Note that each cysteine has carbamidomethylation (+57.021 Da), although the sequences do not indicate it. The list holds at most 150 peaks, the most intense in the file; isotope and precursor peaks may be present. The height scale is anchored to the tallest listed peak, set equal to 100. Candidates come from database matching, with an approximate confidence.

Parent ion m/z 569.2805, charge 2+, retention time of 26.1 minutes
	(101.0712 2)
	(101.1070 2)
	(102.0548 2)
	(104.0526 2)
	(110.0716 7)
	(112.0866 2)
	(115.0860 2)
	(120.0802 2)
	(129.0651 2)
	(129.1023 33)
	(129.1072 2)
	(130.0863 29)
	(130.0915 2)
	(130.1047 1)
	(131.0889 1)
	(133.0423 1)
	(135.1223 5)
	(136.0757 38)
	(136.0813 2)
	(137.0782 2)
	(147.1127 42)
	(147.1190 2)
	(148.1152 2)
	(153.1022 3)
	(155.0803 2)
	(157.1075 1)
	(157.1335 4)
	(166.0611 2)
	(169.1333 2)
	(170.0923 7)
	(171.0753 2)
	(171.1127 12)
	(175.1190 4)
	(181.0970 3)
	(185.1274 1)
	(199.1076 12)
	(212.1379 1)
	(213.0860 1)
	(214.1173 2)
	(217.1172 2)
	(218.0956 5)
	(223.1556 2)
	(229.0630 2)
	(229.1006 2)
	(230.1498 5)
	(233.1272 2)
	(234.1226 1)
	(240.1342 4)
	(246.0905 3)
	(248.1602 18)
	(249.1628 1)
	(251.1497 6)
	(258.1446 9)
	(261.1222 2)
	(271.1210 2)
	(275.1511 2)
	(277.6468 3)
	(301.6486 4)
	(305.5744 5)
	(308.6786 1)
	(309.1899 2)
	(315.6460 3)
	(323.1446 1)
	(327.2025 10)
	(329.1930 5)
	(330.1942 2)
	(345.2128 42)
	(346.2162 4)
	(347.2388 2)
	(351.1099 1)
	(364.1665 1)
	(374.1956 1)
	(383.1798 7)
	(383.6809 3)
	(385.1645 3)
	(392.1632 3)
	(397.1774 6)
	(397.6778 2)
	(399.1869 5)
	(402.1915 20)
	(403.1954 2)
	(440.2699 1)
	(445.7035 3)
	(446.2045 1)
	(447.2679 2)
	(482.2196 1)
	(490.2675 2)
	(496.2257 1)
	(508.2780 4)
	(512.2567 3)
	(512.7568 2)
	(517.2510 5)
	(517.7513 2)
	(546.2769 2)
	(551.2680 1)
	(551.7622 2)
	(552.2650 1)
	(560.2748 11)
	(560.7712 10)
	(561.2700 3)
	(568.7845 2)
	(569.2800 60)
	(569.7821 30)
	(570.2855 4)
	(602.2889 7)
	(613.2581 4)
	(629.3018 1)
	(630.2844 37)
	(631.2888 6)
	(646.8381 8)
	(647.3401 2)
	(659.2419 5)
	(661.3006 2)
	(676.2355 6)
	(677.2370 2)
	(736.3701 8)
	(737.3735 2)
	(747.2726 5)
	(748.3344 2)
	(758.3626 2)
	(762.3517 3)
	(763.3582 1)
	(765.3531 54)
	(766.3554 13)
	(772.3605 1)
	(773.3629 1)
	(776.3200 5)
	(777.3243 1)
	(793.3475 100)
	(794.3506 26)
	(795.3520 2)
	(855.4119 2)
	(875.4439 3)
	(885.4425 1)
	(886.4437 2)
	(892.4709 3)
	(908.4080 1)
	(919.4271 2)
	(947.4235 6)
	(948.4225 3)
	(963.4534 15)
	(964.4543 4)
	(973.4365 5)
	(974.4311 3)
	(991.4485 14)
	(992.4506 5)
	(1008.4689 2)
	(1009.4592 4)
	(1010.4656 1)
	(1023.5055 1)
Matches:
* NMRPMYPTK (very strong, 99%)
Mass error: -0.5 ppm; Matched intensity: 78%; Bond coverage: 7 of 8; From protein: Ectonucleotide pyrophosphatase/phosphodiesterase family member 1 (Enpp1, P06802); Protein positions: 229-237; Organism: Mus musculus; Neutral mass: 1136.546 Da; Order not shown by the fragments: P4-M5
Ions assigned: Imm-K (101.1070), Imm-M (104.0526), Imm-R-NH3 (112.0866), y1-H2O (129.1023), y1-NH3 (130.0863), y1-NH3 13C (131.0889), Imm-Y (136.0757), Imm-Y 13C (137.0782), y1 (147.1127), y1 13C (148.1152), internal-PT-CO (171.1127), internal-PT-H2O (181.0970), internal-PT (199.1076), a2 (218.0956), b2-NH3 (229.0630), internal-PM (229.1006), y2-H2O (230.1498), internal-YP-CO (233.1272), b2 (246.0905), y2 (248.1602), y2 13C (249.1628), internal-YP (261.1222), b5 2+ (315.6460), y3-H2O (327.2025), y3 (345.2128), y3 13C (346.2162), a3 (374.1956), b3-NH3 (385.1645), internal-PMY (392.1632), b6 2+ (397.1774), b6 2+ 13C (397.6778), b3 (402.1915), b3 13C (403.1954), b7 2+ (445.7035), b7 2+ 13C (446.2045), b4-NH3 (482.2196), y4-H2O (490.2675), b8 2+ (496.2257), y4 (508.2780), y8 2+ (512.2567), y8 2+ 13C (512.7568), precursor-H2O 2+ (560.2748), precursor-H2O 2+ 13C (560.7712), precursor-H2O 2+ 13C2 (561.2700), precursor 2+ (569.2800), precursor 2+ 13C (569.7821), precursor 2+ 13C2 (570.2855), a5 (602.2889), b5-NH3 (613.2581), b5 (630.2844), b5 13C (631.2888), y6 (736.3701), y6 13C (737.3735), a6 (765.3531), a6 13C (766.3554), b6-NH3 (776.3200), b6-NH3 13C (777.3243), b6 (793.3475), b6 13C (794.3506), b6 13C2 (795.3520), y7-NH3 (875.4439), y7 (892.4709), a8 (963.4534), a8 13C (964.4543), b8-H2O (973.4365), b8-H2O 13C (974.4311), b8 (991.4485), b8 13C (992.4506), y8 (1023.5055)

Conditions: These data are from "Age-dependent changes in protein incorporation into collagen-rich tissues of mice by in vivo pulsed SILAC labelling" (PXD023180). The specimen is from Mus musculus. Experimental condition: treatment: pulsed SILAC heavy lysine diet. The digesting enzyme was trypsin. Which fragmentation method? HCD.